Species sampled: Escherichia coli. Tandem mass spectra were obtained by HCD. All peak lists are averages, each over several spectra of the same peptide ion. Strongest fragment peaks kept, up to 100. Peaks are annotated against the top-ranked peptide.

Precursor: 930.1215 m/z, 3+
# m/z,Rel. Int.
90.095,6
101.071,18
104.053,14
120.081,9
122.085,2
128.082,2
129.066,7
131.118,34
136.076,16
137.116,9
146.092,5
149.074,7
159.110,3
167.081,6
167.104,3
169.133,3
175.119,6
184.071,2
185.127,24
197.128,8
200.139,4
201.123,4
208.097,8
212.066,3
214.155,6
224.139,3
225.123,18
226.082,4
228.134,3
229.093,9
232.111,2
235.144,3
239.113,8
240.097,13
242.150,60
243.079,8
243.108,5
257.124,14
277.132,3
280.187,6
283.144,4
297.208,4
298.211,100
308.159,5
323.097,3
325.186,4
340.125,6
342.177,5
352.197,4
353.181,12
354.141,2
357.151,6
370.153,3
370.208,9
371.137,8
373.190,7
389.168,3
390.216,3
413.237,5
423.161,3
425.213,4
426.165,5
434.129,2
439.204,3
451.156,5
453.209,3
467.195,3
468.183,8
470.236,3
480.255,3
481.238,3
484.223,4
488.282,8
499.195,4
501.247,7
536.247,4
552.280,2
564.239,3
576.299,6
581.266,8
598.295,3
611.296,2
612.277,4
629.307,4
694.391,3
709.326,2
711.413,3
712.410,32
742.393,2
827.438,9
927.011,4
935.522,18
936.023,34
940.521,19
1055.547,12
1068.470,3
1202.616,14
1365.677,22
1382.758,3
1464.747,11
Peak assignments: 242.150 = b2 +LQ, 373.190 = b3 +M, 501.247 = b4 +Q, 629.307 = b5 +Q, 742.393 = b6 +L, 224.139 = b2-H2O, 225.123 = b2-NH3, 484.223 = b4-NH3, 611.296 = b5-H2O, 612.277 = b5-NH3, 214.155 = a2, 101.071 = immonium Q, 104.053 = immonium M, 120.081 = immonium F, 136.076 = immonium Y
Best match: LQMQQLQQNN(+0.98)IVYFDLDK(+0.98)YDIR(+0.98)
How sure: doubtful
Other contenders: LQMQQLQQN(+0.98)NIVYFDLDK(+0.98)YDIR(+0.98) - doubtful; LQMQQLQQ(+0.98)NNIVYFDLDK(+0.98)YDIR(+0.98) - doubtful; LQMQQLQ(+0.98)QNNIVYFDLDK(+0.98)YDIR(+0.98) - doubtful
Same sequence; the site is what is uncertain.